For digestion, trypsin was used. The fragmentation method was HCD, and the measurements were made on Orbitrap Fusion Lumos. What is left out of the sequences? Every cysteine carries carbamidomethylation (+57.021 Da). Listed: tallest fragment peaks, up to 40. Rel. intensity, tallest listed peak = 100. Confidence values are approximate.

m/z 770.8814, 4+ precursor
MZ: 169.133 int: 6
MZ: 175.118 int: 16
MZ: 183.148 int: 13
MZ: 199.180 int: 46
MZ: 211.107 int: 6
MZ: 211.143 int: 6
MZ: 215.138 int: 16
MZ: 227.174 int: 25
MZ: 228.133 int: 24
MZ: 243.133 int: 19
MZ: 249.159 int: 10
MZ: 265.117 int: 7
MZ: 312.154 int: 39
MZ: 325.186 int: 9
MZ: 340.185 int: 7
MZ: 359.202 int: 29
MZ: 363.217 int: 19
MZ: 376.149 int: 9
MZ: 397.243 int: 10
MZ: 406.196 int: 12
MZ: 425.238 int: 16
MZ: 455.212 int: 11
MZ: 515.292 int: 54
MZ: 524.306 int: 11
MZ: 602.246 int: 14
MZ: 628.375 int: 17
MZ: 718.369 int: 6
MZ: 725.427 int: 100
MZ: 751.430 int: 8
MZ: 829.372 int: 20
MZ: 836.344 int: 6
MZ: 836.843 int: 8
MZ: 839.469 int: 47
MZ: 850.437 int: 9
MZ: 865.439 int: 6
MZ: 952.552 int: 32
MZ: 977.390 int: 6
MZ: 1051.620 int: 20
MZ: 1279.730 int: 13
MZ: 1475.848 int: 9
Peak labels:
- 175.118: y1
- 359.202: y3
- 515.292: y5
- 628.375: y6
- 725.427: y7
- 363.217: y7++
- 839.469: y8
- 952.552: y9
- 1051.620: y10
- 1279.730: y12
- 1475.848: y14
- 228.133: b2
- 325.186: b3
- 829.372: b7
- 211.107: b2-NH3
- 183.148: int PI-CO
- 211.143: int PI
- 215.138: int IE-CO
- 243.133: int IE
- 312.154: int PVD
- 340.185: int PIE
- 376.149: int PYD
- 425.238: int PVDI
- 455.212: int PIED
- 524.306: int PVDIV
- 602.246: int PIEDM[Oxidation]
Interpretation: INPIEDM[Oxidation]PYDENGTPVDIVLNPLGVPSR - 90%
Chemical formula: C135H214N34O46S | Precursor error: -6.7 ppm | Backbone bonds with an ion: 13 of 27 | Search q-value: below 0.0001 | Order not fixed by the main ion series: I1-N2, I4-M7, P8-T14, P15-V16, D17-I18, G24-V25, P26-S27